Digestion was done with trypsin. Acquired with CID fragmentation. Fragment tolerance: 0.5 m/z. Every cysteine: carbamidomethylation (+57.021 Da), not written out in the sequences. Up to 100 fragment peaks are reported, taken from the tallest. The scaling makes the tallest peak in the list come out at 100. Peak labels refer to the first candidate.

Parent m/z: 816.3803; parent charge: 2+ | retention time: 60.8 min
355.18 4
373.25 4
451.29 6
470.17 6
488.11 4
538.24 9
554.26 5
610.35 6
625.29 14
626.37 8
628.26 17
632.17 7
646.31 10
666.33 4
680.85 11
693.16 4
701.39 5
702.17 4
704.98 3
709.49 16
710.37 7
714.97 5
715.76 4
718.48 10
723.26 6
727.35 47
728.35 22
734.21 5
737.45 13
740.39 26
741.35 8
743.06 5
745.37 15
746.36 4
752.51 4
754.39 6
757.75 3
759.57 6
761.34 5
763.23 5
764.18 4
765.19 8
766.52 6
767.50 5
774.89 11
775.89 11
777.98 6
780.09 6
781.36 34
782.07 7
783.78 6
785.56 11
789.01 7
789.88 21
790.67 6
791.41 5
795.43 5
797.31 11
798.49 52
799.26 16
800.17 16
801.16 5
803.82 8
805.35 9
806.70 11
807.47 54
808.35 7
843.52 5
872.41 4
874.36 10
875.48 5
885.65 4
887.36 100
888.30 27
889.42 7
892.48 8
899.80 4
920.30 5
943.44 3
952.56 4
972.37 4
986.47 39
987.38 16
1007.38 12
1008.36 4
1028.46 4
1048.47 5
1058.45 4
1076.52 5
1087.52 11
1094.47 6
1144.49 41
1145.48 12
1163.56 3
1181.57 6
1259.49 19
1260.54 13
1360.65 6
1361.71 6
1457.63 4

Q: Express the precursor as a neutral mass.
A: It is 1630.746 Da, since (m/z − 1.00728) × 2 gives that value.

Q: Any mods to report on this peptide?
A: Nope.

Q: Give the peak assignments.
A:
- 451.29: y3
- 538.24: y4
- 625.29: y5
- 740.39: y6
- 887.36: y7
- 986.47: y8
- 1087.52: y9
- 1144.49: y10
- 1259.49: y11
- 1360.65: y12
- 680.85: y12++
- 737.45: y13++
- 373.25: b4
- 646.31: b7
- 745.37: b8
- 892.48: b9
- 1007.38: b10
- 1094.47: b11
- 1181.57: b12
- 1457.63: b14
- 723.26: y6-NH3
- 355.18: b4-H2O
- 470.17: b5-H2O
- 628.26: b7-H2O
- 727.35: b8-H2O
- 874.36: b9-H2O
- 1076.52: b11-H2O
- 1163.56: b12-H2O
- 807.47: prec-H2O++
- 728.35: b8-H2O M+1
- 741.35: y6 M+1
- 746.36: b8 M+1
- 875.48: b9-H2O M+1
- 888.30: y7 M+1
- 987.38: y8 M+1
- 1008.36: b10 M+1
- 1145.48: y10 M+1
- 1260.54: y11 M+1
- 1361.71: y12 M+1

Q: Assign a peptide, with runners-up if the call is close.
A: GTLTDGTVFDSSFER
Est. probability: 99%

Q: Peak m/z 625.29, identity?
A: Ion y5 is the peak at m/z 625.29: the last 5 residues (SSFER), charge 1+.

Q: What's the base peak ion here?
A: Ion y7 is the peak at m/z 887.36: the last 7 residues (FDSSFER), charge 1+.

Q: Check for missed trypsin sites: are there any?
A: Zero missed sites.

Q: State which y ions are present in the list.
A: y3, y4, y5, y6, y7, y8, y9, y10, y11, y12 and y13.